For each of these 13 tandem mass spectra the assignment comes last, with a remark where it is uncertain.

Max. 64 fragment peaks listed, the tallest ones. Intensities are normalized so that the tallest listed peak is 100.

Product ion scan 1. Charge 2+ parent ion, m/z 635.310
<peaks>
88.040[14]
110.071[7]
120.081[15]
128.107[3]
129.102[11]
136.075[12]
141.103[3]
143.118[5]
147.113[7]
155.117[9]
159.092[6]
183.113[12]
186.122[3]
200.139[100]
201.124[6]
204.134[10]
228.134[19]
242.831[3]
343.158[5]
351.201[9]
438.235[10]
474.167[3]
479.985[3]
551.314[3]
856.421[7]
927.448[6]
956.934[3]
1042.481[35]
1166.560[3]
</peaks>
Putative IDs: {"NIDASW(diox)LSFGK": "85%"}
Calculated mass: 1268.6037 Da
Intensity explained: 83%
Assignments: immonium D = 88.040; immonium F = 120.081; y1-H2O = 129.102; y1 = 147.113; immonium W = 159.092; LS-H2O internal = 183.113; y2-H2O = 186.122; a2 = 200.139; LS internal = 201.124; y2 = 204.134; b2 = 228.134; b3 = 343.158; y3 = 351.201; y4 = 438.235; y5 = 551.314; y7 = 856.421; y8 = 927.448; y9 = 1042.481

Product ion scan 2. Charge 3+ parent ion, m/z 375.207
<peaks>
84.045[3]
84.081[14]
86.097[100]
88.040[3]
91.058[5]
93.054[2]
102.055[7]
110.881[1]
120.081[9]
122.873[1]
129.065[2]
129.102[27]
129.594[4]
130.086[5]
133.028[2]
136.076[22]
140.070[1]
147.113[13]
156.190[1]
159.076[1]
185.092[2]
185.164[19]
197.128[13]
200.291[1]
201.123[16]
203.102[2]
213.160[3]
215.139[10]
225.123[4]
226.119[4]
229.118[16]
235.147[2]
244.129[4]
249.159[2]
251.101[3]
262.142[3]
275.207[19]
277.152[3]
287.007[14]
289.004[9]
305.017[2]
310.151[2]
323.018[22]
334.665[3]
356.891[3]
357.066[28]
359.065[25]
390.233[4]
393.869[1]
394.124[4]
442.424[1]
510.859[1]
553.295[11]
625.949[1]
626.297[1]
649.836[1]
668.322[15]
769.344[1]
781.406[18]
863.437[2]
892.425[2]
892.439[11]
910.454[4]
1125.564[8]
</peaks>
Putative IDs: {"IVEIDYDKK at M+1": "99%"}
Calculated mass: 1121.5968 Da
Intensity explained: 64%
Assignments: immonium E-H2O = 84.045; immonium K-NH3 = 84.081; immonium L/I = 86.097; immonium D = 88.040; immonium E = 102.055; y1-H2O = 129.102; y2-NH3++ = 129.594; y1-NH3 = 130.086; immonium Y = 136.076; y1 = 147.113; a2 = 185.164; VE-CO internal = 201.123; b2 = 213.160; VE internal = 229.118; DK internal = 244.129; y2 = 275.207; y4++ = 277.152; y5++ = 334.665; y3 = 390.233; DYD internal = 394.124; y4 = 553.295; y5 = 668.322; y6 = 781.406; y7-H2O = 892.439; y7 = 910.454

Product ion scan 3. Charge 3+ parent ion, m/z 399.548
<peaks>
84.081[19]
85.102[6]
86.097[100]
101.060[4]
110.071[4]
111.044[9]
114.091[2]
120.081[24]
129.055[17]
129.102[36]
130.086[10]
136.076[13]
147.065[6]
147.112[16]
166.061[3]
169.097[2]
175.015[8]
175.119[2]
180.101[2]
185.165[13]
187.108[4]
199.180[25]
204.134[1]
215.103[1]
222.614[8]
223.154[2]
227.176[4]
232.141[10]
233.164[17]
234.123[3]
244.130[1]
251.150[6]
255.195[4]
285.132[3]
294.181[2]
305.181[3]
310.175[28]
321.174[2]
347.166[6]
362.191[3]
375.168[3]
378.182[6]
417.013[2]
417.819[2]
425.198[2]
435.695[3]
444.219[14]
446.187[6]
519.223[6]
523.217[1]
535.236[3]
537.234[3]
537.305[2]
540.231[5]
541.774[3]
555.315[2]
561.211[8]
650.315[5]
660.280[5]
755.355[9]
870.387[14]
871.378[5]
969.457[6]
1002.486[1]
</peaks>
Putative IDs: {"IIVDSKDDYK at M+1": "90%"}
Calculated mass: 1194.6132 Da
Intensity explained: 58%
Assignments: immonium K-NH3 = 84.081; immonium L/I = 86.097; y1-H2O = 129.102; y1-NH3 = 130.086; immonium Y = 136.076; y1 = 147.112; VD-CO internal = 187.108; a2 = 199.180; VD internal = 215.103; b2 = 227.176; KD internal = 244.130; y2 = 310.175; y6++ = 378.182; y3 = 425.198; y7++ = 435.695; DSKD internal = 446.187; y4 = 540.231; y9++ = 541.774; y5-H2O = 650.315; y6 = 755.355; y7 = 870.387; y8 = 969.457

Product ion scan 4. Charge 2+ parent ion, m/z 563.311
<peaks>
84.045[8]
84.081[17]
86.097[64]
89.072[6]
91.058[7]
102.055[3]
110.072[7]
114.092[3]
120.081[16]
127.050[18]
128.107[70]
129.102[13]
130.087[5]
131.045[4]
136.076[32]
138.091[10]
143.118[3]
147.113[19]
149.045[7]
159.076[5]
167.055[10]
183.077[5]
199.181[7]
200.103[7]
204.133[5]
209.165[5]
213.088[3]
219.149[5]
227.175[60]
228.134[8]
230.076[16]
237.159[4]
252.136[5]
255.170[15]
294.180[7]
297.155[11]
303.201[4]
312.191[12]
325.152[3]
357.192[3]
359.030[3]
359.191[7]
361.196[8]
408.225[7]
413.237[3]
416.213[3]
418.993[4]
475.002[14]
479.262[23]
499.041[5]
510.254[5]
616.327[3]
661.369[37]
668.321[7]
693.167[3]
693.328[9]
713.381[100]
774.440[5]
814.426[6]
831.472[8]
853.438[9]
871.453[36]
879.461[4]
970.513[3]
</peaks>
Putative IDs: {"(ac)-LVGTPPESVGK": "55%"}
Assignments: immonium E-H2O = 84.045; immonium K-NH3 = 84.081; immonium L/I = 86.097; immonium E = 102.055; a1 = 128.107; y1-H2O = 129.102; y1-NH3 = 130.087; y1 = 147.113; GT internal = 159.076; y2 = 204.133; a2 = 227.175; b2-H2O = 237.159; b2 = 255.170; b3-H2O = 294.180; y3 = 303.201; b3 = 312.191; y7++ = 357.192; b4 = 413.237; PPESV internal = 510.254; y6 = 616.327; y7 = 713.381; y8 = 814.426; y9-H2O = 853.438; y9 = 871.453; y10 = 970.513

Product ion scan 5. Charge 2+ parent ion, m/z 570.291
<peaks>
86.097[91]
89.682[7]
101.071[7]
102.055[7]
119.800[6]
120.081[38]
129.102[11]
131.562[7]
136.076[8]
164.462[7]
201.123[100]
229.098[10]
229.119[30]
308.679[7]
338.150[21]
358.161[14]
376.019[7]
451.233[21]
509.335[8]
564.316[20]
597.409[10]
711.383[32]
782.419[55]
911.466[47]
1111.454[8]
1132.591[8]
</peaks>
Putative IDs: {"DLEAFLIM(diox)R": "85%"}
Calculated mass: 1138.5692 Da
Intensity explained: 81%
Assignments: immonium L/I = 86.097; immonium E = 102.055; immonium F = 120.081; a2 = 201.123; b2 = 229.119; y2 = 338.150; b3 = 358.161; y3 = 451.233; y4 = 564.316; y5 = 711.383; y6 = 782.419; y7 = 911.466

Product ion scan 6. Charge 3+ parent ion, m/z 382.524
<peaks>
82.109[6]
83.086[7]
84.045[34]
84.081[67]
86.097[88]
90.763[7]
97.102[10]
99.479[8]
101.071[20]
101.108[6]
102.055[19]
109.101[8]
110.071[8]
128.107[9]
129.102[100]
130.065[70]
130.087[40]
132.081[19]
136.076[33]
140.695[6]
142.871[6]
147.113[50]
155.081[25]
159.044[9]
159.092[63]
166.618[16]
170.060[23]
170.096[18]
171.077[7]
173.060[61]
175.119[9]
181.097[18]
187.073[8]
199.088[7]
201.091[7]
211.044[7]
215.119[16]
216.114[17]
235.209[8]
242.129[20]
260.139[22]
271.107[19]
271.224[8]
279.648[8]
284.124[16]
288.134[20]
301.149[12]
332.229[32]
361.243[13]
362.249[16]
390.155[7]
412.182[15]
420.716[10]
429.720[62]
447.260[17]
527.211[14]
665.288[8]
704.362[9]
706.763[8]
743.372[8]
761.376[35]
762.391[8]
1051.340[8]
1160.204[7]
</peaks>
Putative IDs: {"WTPGEQN(deam)GKK": "99%"}
Calculated mass: 1144.5513 Da
Intensity explained: 52%
Assignments: immonium E-H2O = 84.045; immonium K-NH3 = 84.081; immonium Q = 101.071; immonium K = 101.108; immonium E = 102.055; y1-H2O = 129.102; y1-NH3 = 130.087; y1 = 147.113; immonium W = 159.092; y3++ = 166.618; a2 = 260.139; y5-NH3++ = 279.648; PGE internal = 284.124; b2 = 288.134; N(deam)GK internal = 301.149; y3 = 332.229; PGEQ internal = 412.182; y8-H2O++ = 420.716; y8++ = 429.720; y4 = 447.260; PGEQN(deam) internal = 527.211; y6 = 704.362; y7-H2O = 743.372; y7 = 761.376

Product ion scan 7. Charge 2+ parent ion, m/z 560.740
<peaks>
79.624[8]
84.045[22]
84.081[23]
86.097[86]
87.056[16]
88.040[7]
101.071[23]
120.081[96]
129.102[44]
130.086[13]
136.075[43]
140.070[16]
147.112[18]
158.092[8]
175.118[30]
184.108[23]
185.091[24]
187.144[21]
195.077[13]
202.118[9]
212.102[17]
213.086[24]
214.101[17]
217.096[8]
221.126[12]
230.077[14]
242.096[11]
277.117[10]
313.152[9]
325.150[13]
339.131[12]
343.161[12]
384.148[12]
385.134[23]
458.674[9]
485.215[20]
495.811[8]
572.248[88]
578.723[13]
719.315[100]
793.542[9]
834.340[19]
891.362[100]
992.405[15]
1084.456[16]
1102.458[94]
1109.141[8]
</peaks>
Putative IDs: {"QTGDFSM(diox)FR": "90%"}
Calculated mass: 1119.4655 Da
Intensity explained: 50%
Assignments: immonium Q-NH3 = 84.045; immonium D = 88.040; a1 = 101.071; immonium F = 120.081; y1-NH3 = 158.092; y1 = 175.118; a2 = 202.118; b2-H2O = 212.102; b2-NH3 = 213.086; b4-H2O = 384.148; b4-NH3 = 385.134; y3 = 485.215; y4 = 572.248; y5 = 719.315; y6 = 834.340; y7 = 891.362; y8 = 992.405

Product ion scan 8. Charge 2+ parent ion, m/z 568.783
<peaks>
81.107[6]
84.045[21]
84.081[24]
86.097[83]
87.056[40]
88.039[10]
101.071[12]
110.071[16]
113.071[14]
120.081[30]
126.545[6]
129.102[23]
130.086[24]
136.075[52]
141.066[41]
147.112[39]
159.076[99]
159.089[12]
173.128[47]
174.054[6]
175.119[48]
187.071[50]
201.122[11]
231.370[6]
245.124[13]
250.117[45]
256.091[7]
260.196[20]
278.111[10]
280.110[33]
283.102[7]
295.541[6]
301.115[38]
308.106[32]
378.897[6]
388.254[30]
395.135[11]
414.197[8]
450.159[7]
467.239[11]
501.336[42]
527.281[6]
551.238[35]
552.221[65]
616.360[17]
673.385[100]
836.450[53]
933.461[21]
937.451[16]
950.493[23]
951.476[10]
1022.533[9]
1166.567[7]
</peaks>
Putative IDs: {"N(deam)ANYGDLGALK": "98%"}
Calculated mass: 1135.5510 Da
Intensity explained: 62%
Assignments: immonium K-NH3 = 84.081; immonium L/I = 86.097; immonium N = 87.056; a1 = 88.039; y1-H2O = 129.102; y1-NH3 = 130.086; immonium Y = 136.075; y1 = 147.112; a2 = 159.076; b2 = 187.071; NY-CO internal = 250.117; y2 = 260.196; NY internal = 278.111; b3-H2O = 283.102; b3 = 301.115; y4 = 388.254; NYGD internal = 450.159; y9-NH3++ = 467.239; y5 = 501.336; y6 = 616.360; y7 = 673.385; y8 = 836.450; y9-NH3 = 933.461; y9 = 950.493

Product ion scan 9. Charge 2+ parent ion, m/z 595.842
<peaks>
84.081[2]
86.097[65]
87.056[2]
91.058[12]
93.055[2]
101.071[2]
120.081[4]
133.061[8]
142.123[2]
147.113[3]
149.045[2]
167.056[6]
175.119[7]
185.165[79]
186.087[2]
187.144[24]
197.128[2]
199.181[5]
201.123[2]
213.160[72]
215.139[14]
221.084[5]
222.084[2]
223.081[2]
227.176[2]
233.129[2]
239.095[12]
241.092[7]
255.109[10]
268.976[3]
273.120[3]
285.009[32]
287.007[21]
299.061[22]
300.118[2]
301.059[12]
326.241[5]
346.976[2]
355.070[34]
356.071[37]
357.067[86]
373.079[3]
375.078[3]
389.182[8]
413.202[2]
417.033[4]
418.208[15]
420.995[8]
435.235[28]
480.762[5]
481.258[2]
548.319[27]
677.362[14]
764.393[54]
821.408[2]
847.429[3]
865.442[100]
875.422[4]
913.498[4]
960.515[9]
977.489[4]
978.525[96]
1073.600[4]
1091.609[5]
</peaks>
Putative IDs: {"VLLTSEIPYR": "99%"}
Calculated mass: 1189.6707 Da
Intensity explained: 62%
Assignments: immonium L/I = 86.097; y1 = 175.119; a2 = 185.165; LT-CO internal = 187.144; LT-H2O internal = 197.128; LL-CO internal = 199.181; b2 = 213.160; LT internal = 215.139; LL internal = 227.176; b3 = 326.241; y3-NH3 = 418.208; y3 = 435.235; y8-H2O++ = 480.762; y8-NH3++ = 481.258; y4 = 548.319; y5 = 677.362; y6 = 764.393; y7-H2O = 847.429; y7 = 865.442; y8-H2O = 960.515; y8 = 978.525; y9-H2O = 1073.600; y9 = 1091.609

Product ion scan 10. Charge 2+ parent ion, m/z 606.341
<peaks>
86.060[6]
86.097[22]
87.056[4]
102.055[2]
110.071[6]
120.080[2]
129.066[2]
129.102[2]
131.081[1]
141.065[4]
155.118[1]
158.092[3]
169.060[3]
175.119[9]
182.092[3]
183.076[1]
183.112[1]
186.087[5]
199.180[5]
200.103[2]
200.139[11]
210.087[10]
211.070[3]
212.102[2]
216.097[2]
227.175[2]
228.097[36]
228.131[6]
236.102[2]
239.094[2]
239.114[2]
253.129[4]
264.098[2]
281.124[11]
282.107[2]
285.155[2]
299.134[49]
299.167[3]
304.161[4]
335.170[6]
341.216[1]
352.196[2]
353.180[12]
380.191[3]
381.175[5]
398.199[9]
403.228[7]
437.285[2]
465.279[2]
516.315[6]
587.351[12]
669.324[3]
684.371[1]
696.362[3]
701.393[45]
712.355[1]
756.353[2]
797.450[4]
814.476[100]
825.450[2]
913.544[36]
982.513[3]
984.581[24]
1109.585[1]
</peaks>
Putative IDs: {"(ac)-ANAVLNALVER": "50%"}
Assignments: a1 = 86.060; immonium L/I = 86.097; immonium N = 87.056; immonium E = 102.055; y1-NH3 = 158.092; y1 = 175.119; NA internal = 186.087; a2 = 200.103; LN-CO internal = 200.139; b2-H2O = 210.087; b2-NH3 = 211.070; b2 = 228.097; LN internal = 228.131; b3-H2O = 281.124; b3-NH3 = 282.107; NAV internal = 285.155; b3 = 299.134; y2 = 304.161; b4-H2O = 380.191; b4-NH3 = 381.175; b4 = 398.199; y3 = 403.228; y4 = 516.315; y5 = 587.351; y6-NH3 = 684.371; b7 = 696.362; y6 = 701.393; y7-NH3 = 797.450; y7 = 814.476; y8 = 913.544; y9 = 984.581

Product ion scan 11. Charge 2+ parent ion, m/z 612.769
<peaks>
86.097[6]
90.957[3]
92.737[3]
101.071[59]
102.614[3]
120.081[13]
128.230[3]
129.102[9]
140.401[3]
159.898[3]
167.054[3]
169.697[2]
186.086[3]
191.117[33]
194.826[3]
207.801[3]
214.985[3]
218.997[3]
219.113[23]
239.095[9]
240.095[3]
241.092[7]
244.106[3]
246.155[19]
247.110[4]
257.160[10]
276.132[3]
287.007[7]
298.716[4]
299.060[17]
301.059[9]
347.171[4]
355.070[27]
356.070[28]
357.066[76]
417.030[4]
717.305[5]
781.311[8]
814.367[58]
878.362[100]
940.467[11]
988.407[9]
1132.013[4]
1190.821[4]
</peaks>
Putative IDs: {"AFQPGSEM(ox)DAR": "55%"}
Assignments: immonium Q = 101.071; immonium F = 120.081; a2 = 191.117; b2 = 219.113; y2 = 246.155; b3 = 347.171; y7 = 781.311; y8-CH4SO = 814.367; y8 = 878.362; y9-H2O = 988.407

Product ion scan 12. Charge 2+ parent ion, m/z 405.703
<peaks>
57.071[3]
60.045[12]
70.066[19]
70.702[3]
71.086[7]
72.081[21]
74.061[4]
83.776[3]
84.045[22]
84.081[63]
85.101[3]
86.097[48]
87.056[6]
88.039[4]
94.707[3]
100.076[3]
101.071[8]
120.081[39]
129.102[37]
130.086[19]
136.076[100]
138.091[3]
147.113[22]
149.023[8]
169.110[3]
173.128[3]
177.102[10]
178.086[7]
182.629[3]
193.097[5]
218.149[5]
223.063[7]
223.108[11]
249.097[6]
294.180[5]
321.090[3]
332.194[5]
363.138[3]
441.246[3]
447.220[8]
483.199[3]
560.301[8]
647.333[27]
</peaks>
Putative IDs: {"YSLN(deam)NAK": "95%"}
Calculated mass: 809.3919 Da
Intensity explained: 64%
Assignments: immonium S = 60.045; immonium K-NH3 = 84.081; immonium L/I = 86.097; immonium N = 87.056; y1-H2O = 129.102; y1-NH3 = 130.086; immonium Y = 136.076; y1 = 147.113; y2 = 218.149; a2 = 223.108; y3 = 332.194; y4 = 447.220; y5 = 560.301; y6 = 647.333

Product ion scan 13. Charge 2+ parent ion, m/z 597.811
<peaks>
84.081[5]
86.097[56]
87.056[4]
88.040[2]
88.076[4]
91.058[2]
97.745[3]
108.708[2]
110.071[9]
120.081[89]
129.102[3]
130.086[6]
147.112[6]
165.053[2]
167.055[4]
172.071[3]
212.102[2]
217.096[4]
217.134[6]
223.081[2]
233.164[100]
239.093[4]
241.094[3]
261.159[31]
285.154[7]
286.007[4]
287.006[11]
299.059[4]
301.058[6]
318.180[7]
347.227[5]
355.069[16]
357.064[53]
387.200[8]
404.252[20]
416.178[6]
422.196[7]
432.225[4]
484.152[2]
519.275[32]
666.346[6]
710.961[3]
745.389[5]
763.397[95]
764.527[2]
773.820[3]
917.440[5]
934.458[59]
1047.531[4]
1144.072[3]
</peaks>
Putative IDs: {"FLGNPFN(deam)GSIK": "99%"}
Calculated mass: 1193.6081 Da
Intensity explained: 76%
Assignments: immonium K-NH3 = 84.081; immonium L/I = 86.097; immonium N = 87.056; immonium F = 120.081; y1-H2O = 129.102; y1-NH3 = 130.086; y1 = 147.112; GN internal = 172.071; NP internal = 212.102; a2 = 233.164; b2 = 261.159; LGN internal = 285.154; b3 = 318.180; y3 = 347.227; y4 = 404.252; b4 = 432.225; y5 = 519.275; y6 = 666.346; y7-H2O = 745.389; y7 = 763.397; y9-NH3 = 917.440; y9 = 934.458; y10 = 1047.531

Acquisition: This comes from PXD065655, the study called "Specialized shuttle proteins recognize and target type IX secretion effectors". Origin (species): Flavobacterium johnsoniae. Cells cross-linked with DSSO, lysed in DDM, anti-GFP agarose pull-down, short SDS-PAGE stacking, in-gel trypsin digest; nanoLC C18 50 cm, Q Exactive Plus, data-dependent top-10 HCD, label-free quantification. Enzyme used for proteolysis: trypsin. For these measurements the instrument was Q Exactive Plus. Fragment m/z values are singly charged equivalents where a charge could be assigned, and as recorded otherwise.